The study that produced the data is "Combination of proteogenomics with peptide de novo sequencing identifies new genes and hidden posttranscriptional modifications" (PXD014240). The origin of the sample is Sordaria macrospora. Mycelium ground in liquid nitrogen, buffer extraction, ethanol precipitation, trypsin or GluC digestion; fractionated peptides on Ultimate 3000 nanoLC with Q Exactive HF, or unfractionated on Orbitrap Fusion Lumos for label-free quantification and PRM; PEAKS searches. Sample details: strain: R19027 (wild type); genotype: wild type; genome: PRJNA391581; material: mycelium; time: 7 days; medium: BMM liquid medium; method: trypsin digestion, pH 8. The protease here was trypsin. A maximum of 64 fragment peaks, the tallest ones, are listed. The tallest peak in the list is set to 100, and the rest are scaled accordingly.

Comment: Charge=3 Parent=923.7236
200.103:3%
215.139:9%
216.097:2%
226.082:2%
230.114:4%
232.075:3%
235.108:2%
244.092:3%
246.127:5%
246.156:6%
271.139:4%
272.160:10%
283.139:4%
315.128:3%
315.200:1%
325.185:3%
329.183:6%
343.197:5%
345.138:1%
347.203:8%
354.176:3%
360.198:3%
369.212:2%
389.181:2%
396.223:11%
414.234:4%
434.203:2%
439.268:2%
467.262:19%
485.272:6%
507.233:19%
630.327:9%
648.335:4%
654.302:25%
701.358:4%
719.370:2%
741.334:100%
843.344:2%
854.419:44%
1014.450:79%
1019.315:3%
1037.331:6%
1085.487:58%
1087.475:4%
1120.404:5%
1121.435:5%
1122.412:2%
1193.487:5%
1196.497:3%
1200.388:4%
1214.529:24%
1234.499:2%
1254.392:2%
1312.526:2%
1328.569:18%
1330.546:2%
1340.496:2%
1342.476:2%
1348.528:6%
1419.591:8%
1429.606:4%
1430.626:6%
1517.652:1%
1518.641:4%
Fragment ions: 246.16 y2 +AR, 347.20 y3 +T, 507.23 y4 +C[Carbamidomethyl], 654.30 y5 +F, 741.33 y6 +S, 854.42 y7 +I, 1014.45 y8 +C[Carbamidomethyl], 1085.49 y9 +A, 1214.53 y10 +E, 1328.57 y11 +N, 1429.61 y12 +T, 215.14 b2 +TI, 272.16 b3 +G, 343.20 b4 +A, 414.23 b5 +A, 485.27 b6 +A, 648.34 b7 +Y, 719.37 b8 +A, 1193.49 b12, 325.19 b4-H2O, 396.22 b5-H2O, 467.26 b6-H2O, 630.33 b7-H2O, 701.36 b8-H2O, 315.20 a4, 200.10 internal-GAA, 216.10 internal-TN, 226.08 internal-NE-H2O, 232.08 internal-AC[Carbamidomethyl], 235.11 internal-AY, 244.09 internal-NE, 271.14 internal-GAAA, 315.13 internal-NEA, 345.14 internal-TNE
Peptide: TIGAAAYADDEDM[Oxidation]TNEAC[Carbamidomethyl]ISFC[Carbamidomethyl]TAR - almost certain, 99%
Modified residues: oxidation on M13, carbamidomethylation on C18 and carbamidomethylation on C22; Error: +4.5 ppm; Measured neutral mass: 2768.149 Da